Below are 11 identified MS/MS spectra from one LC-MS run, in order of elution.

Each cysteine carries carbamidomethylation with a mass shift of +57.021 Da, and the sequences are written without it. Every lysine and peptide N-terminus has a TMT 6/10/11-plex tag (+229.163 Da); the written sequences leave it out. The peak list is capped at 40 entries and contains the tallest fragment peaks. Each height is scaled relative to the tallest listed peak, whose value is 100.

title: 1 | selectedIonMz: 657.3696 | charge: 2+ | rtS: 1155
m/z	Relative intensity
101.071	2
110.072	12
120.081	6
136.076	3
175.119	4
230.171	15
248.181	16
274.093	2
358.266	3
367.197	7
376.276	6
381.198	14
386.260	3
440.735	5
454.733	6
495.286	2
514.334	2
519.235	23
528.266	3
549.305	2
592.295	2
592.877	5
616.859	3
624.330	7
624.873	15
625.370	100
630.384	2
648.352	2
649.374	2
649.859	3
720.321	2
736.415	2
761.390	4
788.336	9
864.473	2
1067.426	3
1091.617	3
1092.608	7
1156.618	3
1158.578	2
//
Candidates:
- GVQYNM[+15.9949]K: 90%
Explained intensity: 44%
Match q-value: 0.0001
Stretches of unproven order: G1-V2, Q3-M6
Marked peaks: 101.071 immonium Q; 136.076 immonium Y; 230.171 whole tag; 358.266 a2; 376.276 y1; 386.260 b2; 625.370 p-CH4SO^2; 648.352 p-H2O^2; 736.415 y4-CH4SO; 864.473 y5-CH4SO
Probable second peptide in the scan: HQEHFFQPGDPCSR, 3+, precursor 657.64. Ions: 175.119 y1; 495.286 b2; 519.235 y4; 624.330 b3; 761.390 b4; 788.336 y7

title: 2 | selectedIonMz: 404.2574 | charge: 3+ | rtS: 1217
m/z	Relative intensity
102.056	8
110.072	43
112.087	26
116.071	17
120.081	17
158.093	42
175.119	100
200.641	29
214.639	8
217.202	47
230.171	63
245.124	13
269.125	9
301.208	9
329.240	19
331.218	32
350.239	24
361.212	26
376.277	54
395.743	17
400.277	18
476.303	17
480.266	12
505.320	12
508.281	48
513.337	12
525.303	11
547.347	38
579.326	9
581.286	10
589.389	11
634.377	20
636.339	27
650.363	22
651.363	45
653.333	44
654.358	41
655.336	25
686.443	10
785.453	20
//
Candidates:
- TPPPGGVK: 90%
Explained intensity: 18%
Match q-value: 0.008
Stretches of unproven order: G5-V7
Marked peaks: 230.171 whole tag; 331.218 b1; 376.277 y1; 400.277 a2; 589.389 y4; 686.443 y5

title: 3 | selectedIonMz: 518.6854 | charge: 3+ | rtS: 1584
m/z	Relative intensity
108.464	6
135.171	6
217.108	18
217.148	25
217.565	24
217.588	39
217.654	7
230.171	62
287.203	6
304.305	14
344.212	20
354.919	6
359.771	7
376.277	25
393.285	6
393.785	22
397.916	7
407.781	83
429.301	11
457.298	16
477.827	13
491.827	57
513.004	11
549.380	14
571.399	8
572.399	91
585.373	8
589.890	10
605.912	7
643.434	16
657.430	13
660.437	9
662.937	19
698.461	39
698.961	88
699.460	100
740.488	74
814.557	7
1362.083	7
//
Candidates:
- NLKPAPVK: 99%
Explained intensity: 50%
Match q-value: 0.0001
Stretches of unproven order: P6-V7
Marked peaks: 230.171 whole tag; 344.212 b1; 376.277 y1; 407.781 b3^2; 429.301 a2; 457.298 b2; 491.827 b5^2; 513.004 p-NH3^3; 549.380 y6^2; 572.399 y3; 589.890 b7^2; 605.912 y7^2; 643.434 y4; 740.488 y5; 814.557 b3

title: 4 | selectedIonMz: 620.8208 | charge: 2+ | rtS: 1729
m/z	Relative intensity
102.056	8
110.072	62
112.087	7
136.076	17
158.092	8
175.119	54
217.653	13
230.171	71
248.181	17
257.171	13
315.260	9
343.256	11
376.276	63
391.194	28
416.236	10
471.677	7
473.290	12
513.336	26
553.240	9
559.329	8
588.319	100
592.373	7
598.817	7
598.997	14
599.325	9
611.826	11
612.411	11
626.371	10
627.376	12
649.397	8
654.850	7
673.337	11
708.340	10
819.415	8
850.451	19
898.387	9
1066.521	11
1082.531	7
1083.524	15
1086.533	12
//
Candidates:
- LGFTSDTDR: 90%
Explained intensity: 32%
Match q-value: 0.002
Stretches of unproven order: G2-D6, T7-D8
Marked peaks: 112.087 immonium R-NH3; 158.092 y1-NH3; 175.119 y1; 230.171 whole tag; 315.260 a1; 343.256 b1; 391.194 y3; 611.826 p-H2O^2; 850.451 b6; 898.387 y8; 1066.521 b8

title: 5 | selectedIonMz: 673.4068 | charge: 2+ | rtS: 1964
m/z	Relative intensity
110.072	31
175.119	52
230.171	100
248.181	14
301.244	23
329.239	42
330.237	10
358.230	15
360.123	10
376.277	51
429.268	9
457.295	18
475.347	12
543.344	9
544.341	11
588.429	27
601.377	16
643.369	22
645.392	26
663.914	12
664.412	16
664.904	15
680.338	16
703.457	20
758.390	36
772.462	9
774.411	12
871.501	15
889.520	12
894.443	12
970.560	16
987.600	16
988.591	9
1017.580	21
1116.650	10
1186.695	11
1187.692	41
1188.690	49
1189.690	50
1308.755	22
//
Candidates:
- VQADDLVK: 99%
Explained intensity: 42%
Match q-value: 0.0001
Stretches of unproven order: A3-D4
Marked peaks: 230.171 whole tag; 301.244 a1; 329.239 b1; 376.277 y1; 457.295 b2; 475.347 y2; 588.429 y3; 643.369 b4; 703.457 y4; 758.390 b5; 889.520 y6; 1017.580 y7

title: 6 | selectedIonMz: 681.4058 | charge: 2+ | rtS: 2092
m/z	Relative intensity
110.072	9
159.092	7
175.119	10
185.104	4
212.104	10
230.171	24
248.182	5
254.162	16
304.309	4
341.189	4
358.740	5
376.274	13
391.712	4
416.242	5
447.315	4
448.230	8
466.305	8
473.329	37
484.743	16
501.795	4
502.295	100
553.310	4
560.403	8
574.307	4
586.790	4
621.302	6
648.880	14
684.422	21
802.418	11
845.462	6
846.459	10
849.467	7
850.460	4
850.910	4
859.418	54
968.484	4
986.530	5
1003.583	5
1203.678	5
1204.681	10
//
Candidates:
- GESALDLAK: 90%
Explained intensity: 15%
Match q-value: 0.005
Stretches of unproven order: G1-E2, S3-A4, L5-D6
Marked peaks: 230.171 whole tag; 376.274 y1; 416.242 b2; 447.315 y2; 560.403 y3; 574.307 b4; 802.418 b6; 986.530 b8

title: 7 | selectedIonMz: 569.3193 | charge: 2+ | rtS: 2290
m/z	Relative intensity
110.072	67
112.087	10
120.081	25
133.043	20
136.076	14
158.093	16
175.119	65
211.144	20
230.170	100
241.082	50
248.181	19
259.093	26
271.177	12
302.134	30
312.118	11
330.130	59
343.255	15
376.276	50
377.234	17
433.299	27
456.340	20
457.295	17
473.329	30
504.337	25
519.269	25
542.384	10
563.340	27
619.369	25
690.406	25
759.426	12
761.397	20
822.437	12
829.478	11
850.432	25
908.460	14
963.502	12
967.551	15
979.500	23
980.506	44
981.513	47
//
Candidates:
- FIEACLR: 99%
Explained intensity: 37%
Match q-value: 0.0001
Stretches of unproven order: I2-E3
Marked peaks: 112.087 immonium R-NH3; 120.081 immonium F; 133.043 immonium C(cam); 158.093 y1-NH3; 175.119 y1; 230.170 whole tag; 271.177 y2-NH3; 377.234 b1; 519.269 y4; 619.369 b3; 690.406 b4; 761.397 y6; 822.437 a5; 850.432 b5; 963.502 b6

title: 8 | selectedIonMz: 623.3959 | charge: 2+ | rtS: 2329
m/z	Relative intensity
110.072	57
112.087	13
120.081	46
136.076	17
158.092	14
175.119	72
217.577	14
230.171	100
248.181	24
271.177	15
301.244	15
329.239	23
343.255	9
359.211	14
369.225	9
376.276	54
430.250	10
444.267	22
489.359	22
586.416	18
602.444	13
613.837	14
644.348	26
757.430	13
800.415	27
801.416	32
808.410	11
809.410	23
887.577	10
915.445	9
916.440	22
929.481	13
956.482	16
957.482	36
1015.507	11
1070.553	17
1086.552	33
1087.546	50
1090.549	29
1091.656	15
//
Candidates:
- EAVDILK: 90%
- EAVDLLK: 10%
Explained intensity: 27%
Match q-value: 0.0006
Stretches of unproven order: V3-D4
Marked peaks under the best match: 230.171 whole tag; 359.211 b1; 376.276 y1; 430.250 b2; 489.359 y2; 602.444 y3; 644.348 b4; 757.430 b5; 887.577 y6

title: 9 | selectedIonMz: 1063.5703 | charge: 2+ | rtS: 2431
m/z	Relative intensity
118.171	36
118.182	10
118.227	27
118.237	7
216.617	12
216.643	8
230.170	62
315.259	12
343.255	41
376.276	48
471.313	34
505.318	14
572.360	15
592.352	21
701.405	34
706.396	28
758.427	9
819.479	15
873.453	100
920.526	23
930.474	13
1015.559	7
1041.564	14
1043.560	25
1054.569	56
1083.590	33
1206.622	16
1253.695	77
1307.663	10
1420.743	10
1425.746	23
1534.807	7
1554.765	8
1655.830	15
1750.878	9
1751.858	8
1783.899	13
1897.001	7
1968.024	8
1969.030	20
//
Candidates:
- LQTEGDGIYTLNSEK: 99%
Explained intensity: 82%
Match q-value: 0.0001
Stretches of unproven order: none
Marked peaks: 230.170 whole tag; 315.259 a1; 343.255 b1; 376.276 y1; 471.313 b2; 505.318 y2; 572.360 b3; 592.352 y3; 701.405 b4; 706.396 y4; 758.427 b5; 819.479 y5; 873.453 b6; 920.526 y6; 930.474 b7; 1015.559 a8; 1043.560 b8; 1054.569 p-H2O^2; 1083.590 y7; 1206.622 b9; 1253.695 y9; 1307.663 b10; 1420.743 b11; 1425.746 y11; 1534.807 b12; 1655.830 y13; 1750.878 b14; 1783.899 y14

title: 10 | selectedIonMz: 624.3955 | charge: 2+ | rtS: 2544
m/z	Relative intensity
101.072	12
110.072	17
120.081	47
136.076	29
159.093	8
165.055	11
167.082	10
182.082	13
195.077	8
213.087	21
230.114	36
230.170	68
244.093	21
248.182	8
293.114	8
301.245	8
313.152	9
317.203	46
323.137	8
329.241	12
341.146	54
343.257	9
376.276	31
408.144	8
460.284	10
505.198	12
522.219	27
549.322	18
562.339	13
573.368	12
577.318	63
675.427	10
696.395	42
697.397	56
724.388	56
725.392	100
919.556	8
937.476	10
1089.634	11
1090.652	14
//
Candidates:
- VMLIGEK: 90%
Explained intensity: 18%
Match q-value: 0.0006
Stretches of unproven order: G5-E6
Marked peaks: 230.170 whole tag; 301.245 a1; 329.241 b1; 376.276 y1; 460.284 b2; 562.339 y3; 573.368 b3; 675.427 y4; 919.556 y6

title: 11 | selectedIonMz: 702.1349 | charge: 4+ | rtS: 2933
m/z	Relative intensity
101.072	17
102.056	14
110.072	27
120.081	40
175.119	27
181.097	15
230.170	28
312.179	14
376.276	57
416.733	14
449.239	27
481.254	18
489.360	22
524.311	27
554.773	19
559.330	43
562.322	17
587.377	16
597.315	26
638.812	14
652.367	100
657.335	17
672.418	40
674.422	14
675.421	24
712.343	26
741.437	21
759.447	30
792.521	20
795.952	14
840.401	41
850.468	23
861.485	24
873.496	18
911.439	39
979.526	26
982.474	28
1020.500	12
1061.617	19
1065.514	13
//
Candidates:
- LSELSNSQQSVQTLSLWLIHHR: 90%
Explained intensity: 36%
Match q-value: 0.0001
Stretches of unproven order: L1-E3, S7-L16, W17-L18
Marked peaks: 101.072 immonium Q; 102.056 immonium E; 110.072 immonium H; 175.119 y1; 230.170 whole tag; 312.179 y2; 449.239 y3; 559.330 b3; 562.322 y4; 672.418 b4; 741.437 b5-H2O; 759.447 b5; 850.468 y14-H2O^2; 861.485 y6; 873.496 b6

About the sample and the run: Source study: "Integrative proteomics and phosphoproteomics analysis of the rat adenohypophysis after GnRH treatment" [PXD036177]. The sample under study is from Rattus norvegicus. Conditions of this sample: material: adenohypophysis; multiplexed conditions: negative control and GnRH (gonadorelin) treated. The proteins were cleaved with trypsin. Fragmentation: HCD; instrument: Q Exactive HF.